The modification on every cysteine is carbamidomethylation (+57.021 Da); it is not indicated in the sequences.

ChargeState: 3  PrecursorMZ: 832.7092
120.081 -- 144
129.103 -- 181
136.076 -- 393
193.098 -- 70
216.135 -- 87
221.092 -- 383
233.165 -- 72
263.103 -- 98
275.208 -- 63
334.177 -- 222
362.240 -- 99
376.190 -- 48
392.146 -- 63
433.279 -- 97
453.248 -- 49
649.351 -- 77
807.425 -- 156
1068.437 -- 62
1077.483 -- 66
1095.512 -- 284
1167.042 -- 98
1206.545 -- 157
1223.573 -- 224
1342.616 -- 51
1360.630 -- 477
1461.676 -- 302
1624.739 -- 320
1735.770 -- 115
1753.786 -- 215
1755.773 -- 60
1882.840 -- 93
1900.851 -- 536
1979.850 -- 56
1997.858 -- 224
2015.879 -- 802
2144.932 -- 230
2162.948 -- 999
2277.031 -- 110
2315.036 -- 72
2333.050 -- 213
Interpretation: YGLFDFEYTHQCQGTSEASKK (0.99)
Modifications: only the fixed ones; Formula: C110H158N28O37S; Theoretical neutral mass: 2495.1063 Da; Share of listed intensity explained: 93%; Cleavages seen: 16 of 20; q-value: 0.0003; Observed mass: 2495.106 Da
Annotated peaks:
* 275.208 = y2+
* 362.240 = y3+
* 433.279 = y4+
* 649.351 = y6+
* 807.425 = y8+
* 1095.512 = y10+
* 1223.573 = y11+
* 1360.630 = y12+
* 1461.676 = y13+
* 1624.739 = y14+
* 1753.786 = y15+
* 1900.851 = y16+
* 2015.879 = y17+
* 2162.948 = y18+
* 2333.050 = y20+
* 221.092 = b2+
* 334.177 = b3+
* 129.103 = y1-H2O+
* 1206.545 = y11-NH3+
* 1342.616 = y12-H2O+
* 1735.770 = y15-H2O+
* 1882.840 = y16-H2O+
* 1997.858 = y17-H2O+
* 2144.932 = y18-H2O+
* 2315.036 = y20-H2O+
* 193.098 = a2+
* 216.135 = SK internal
* 263.103 = FD internal
* 376.190 = LFD internal
* 392.146 = DFE internal
* 120.081 = immonium F
* 136.076 = immonium Y

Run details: Species in the dataset: Spodoptera frugiperda and Trichoplusia ni. Sample details: strain: High Five; material: cells; extract: tryptic peptides, high pH reversed-phase prefractionated; method: MaxQuant Andromeda peak list, HCD FTMS. Proteins were subjected to digestion with trypsin. Charge deconvolution was applied to those fragments whose charge was readable.